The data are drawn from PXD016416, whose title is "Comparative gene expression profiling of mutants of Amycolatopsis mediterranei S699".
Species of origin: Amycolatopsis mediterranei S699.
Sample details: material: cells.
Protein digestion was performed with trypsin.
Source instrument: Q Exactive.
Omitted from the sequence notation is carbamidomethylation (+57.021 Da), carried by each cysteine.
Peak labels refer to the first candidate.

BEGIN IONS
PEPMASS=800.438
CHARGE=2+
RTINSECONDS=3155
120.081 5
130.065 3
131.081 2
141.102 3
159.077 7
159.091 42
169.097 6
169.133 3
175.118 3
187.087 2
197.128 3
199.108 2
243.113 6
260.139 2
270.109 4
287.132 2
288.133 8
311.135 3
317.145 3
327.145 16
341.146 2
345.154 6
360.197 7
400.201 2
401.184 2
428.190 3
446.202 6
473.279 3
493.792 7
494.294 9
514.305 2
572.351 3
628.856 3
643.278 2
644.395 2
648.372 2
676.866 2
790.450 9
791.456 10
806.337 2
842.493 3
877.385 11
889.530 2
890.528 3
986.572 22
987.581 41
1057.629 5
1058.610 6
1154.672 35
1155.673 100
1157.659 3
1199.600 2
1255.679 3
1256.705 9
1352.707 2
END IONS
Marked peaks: y1 at 175.118, y3 at 360.197, y4 at 473.279, y5 at 572.351, y7 at 790.450, y8 at 889.530, y9 at 986.572, y9^2 at 493.792, y10 at 1057.629, y11 at 1154.672, b2 at 159.077, b3 at 345.154, b4 at 446.202, b3-18 at 327.145, b4-18 at 428.190, a2 at 131.081, PVFAV internal at 514.305, immonium F at 120.081, immonium W at 159.091
Proposed sequence: GTWTPAPVFAVIGQR
Conf.: 0.99
Modifications: none | Formula: C75H114N20O19 | Theoretical neutral mass: 1598.8569 Da | Protein: Phosphoribosylformylglycinamidine cyclo-ligase (purM, A0A9R0P7M2) | Residues: 275-289 | Species: Amycolatopsis mediterranei | Observed mass: 1598.861 Da | Order taken from the database: G1-T2, F9-A10, G13-Q14